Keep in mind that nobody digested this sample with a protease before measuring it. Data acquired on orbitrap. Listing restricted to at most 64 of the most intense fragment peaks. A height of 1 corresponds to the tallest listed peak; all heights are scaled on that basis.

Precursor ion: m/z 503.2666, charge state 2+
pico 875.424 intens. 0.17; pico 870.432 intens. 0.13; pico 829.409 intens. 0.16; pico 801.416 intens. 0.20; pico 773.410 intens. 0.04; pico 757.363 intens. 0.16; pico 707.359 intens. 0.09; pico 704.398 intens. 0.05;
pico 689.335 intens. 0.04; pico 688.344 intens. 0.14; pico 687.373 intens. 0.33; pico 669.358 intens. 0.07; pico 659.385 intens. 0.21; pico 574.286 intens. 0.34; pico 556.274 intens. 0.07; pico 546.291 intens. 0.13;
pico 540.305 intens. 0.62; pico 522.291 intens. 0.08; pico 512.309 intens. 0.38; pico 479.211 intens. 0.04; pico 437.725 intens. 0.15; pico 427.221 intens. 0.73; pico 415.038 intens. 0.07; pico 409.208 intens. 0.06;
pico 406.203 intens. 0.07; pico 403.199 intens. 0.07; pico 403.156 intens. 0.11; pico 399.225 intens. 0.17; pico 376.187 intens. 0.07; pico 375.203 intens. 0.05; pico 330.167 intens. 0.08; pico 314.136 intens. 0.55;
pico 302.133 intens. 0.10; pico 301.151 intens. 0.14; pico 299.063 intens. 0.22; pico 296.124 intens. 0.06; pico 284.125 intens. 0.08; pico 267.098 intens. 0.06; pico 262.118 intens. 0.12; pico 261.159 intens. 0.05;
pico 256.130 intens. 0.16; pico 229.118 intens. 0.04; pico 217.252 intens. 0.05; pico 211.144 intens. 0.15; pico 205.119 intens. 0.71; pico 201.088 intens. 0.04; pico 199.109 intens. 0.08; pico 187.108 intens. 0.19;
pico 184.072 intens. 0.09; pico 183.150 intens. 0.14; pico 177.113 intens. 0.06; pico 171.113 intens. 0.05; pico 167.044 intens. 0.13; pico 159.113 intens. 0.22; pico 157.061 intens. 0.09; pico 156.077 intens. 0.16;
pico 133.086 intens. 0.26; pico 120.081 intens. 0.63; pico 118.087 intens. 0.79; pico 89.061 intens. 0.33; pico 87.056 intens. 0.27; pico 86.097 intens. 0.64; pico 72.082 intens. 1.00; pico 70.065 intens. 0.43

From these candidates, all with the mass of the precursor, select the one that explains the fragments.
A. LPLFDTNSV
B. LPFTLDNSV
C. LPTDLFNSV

LPTDLFNSV, candidate C.

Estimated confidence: high
Peak annotations:
- 118.087: y1 +V
- 205.119: y2 +S
- 211.144: b2 +LP
- 427.221: b4 +TD
- 540.305: b5 +L
- 687.373: b6 +F
- 801.416: b7 +N
- 187.108: y2-H2O
- 301.151: y3-H2O
- 302.133: y3-NH3
- 875.424: y8-NH3
- 409.208: b4-H2O
- 522.291: b5-H2O
- 669.358: b6-H2O
- 870.432: b8-H2O
- 183.150: a2
- 399.225: a4
- 512.309: a5
- 171.113: internal PT-CO
- 199.109: internal PT
- 229.118: internal DL
- 261.159: internal LF
- 262.118: internal FN
- 296.124: internal PTD-H2O
- 314.136: internal PTD
- 330.167: internal TDL
- 375.203: internal LFN
- 376.187: internal DLF
- 574.286: internal PTDLF
- 70.065: imm P
- 72.082: imm V
- 86.097: imm L/I
- 87.056: imm N
- 120.081: imm F